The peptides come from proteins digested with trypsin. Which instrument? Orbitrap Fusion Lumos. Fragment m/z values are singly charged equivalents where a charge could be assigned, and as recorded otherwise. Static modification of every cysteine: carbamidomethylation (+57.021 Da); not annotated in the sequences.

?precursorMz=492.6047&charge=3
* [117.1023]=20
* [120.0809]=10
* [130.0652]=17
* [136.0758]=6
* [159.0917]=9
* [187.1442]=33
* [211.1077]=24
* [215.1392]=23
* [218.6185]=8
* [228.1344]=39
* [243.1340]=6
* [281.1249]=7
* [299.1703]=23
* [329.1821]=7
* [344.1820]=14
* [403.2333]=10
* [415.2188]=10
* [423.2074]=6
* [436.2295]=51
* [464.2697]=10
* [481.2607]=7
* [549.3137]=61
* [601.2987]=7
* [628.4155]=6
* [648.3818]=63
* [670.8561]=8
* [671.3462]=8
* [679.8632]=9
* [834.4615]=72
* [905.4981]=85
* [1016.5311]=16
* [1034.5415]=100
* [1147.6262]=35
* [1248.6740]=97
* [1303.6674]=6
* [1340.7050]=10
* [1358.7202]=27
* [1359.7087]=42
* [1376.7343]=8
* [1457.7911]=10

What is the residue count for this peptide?
13 residues in total.

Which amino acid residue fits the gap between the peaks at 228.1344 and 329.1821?
The residue matching the gap of 101.0477 is threonine (T), residue mass 101.0477.

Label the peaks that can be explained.
- 299.1703: y3
- 436.2295: y4
- 218.6185: y4^2
- 549.3137: y5
- 648.3818: y6
- 834.4615: y7
- 905.4981: y8
- 1034.5415: y9
- 1147.6262: y10
- 1248.6740: y11
- 1376.7343: y12
- 228.1344: b2
- 329.1821: b3
- 1016.5311: y9-H2O
- 1358.7202: y12-H2O
- 1359.7087: y12-NH3
- 679.8632: y12-H2O^2
- 211.1077: b2-NH3
- 187.1442: internal TL-CO
- 215.1392: internal TL
- 243.1340: internal LE
- 344.1820: internal TLE
- 415.2188: internal TLEA
- 159.0917: Imm-W

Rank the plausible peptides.
VQTLEAWVIHGGR[+10.0083], 0.99

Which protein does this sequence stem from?
ADP-ribosyl cyclase/cyclic ADP-ribose hydrolase 1 (CD38, P28907), residues 235 to 247.

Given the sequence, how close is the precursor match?
Theoretical m/z 492.6046; mass error +0.2 ppm.